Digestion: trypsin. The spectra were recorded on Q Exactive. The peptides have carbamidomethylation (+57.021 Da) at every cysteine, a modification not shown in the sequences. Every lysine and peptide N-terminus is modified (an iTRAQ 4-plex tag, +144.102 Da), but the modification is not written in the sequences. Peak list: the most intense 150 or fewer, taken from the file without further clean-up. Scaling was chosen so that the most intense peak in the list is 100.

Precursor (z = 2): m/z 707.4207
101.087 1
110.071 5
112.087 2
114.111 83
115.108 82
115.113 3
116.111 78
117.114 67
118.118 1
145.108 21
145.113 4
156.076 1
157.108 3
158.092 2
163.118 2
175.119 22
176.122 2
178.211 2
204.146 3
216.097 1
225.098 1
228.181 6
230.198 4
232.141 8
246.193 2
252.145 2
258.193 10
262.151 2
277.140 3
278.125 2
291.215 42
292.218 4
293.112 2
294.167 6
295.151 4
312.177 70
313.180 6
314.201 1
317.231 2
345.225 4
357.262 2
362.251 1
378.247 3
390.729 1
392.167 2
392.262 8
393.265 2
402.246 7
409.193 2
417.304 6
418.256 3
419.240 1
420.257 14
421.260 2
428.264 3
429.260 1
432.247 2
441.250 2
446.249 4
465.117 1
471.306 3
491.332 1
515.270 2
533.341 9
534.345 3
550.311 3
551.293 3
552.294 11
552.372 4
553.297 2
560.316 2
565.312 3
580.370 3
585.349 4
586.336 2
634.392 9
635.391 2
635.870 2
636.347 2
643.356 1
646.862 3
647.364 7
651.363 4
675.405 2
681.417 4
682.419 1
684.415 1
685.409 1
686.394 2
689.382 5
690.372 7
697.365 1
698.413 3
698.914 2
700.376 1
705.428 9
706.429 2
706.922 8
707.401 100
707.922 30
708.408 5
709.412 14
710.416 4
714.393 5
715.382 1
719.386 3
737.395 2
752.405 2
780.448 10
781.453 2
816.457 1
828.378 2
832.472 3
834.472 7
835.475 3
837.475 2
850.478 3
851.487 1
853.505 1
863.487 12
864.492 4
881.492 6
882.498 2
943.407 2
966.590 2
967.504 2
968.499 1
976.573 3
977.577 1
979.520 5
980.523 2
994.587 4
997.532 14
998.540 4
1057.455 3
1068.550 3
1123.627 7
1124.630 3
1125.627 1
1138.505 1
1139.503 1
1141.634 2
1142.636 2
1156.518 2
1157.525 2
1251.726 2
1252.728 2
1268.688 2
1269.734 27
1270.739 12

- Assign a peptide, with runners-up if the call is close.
  KYEATLEK
Posterior probability: 99%
Alternative assignments: n/a

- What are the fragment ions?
  y1 = 291.215 | y2 = 420.257 | y3 = 533.341 | y4 = 634.392 | y5 = 705.428 | y6 = 834.472 | y7 = 997.532 | b1 = 417.304 | b2 = 580.370 | b3 = 709.412 | b4 = 780.448 | b4^2+ = 390.729 | b5 = 881.492 | b5^2+ = 441.250 | b6 = 994.587 | b7 = 1123.627 | y2-H2O = 402.246 | y6-H2O = 816.457 | y7-H2O = 979.520 | b5-H2O = 863.487 | b5-H2O^2+ = 432.247 | b6-H2O = 976.573 | a2 = 552.372 | a3 = 681.417 | a5 = 853.505 | a6 = 966.590 | parent-H2O^2+ = 698.413 | cleaved tag = 145.108 | reporter ion = 114.111 | reporter ion = 115.108 | reporter ion = 115.113 | reporter ion = 116.111 | reporter ion = 117.114 | reporter ion 13C = 118.118 | y1 13C = 292.218 | y2 13C = 421.260 | y3 13C = 534.345 | y4 13C = 635.391 | a3 13C = 682.419 | parent-H2O^2+ 13C = 698.914 | y5 13C = 706.429 | b3 13C = 710.416 | b4 13C = 781.453 | y6 13C = 835.475 | b5-H2O 13C = 864.492 | b5 13C = 882.498 | b6-H2O 13C = 977.577 | y7-H2O 13C = 980.523 | y7 13C = 998.540 | b7 13C = 1124.630 | b7 13C2 = 1125.627

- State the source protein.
  Albumin (Alb, P07724), residues 376 to 383.

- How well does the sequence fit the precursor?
  With a calculated m/z of 707.4193, the error comes to +2.0 ppm.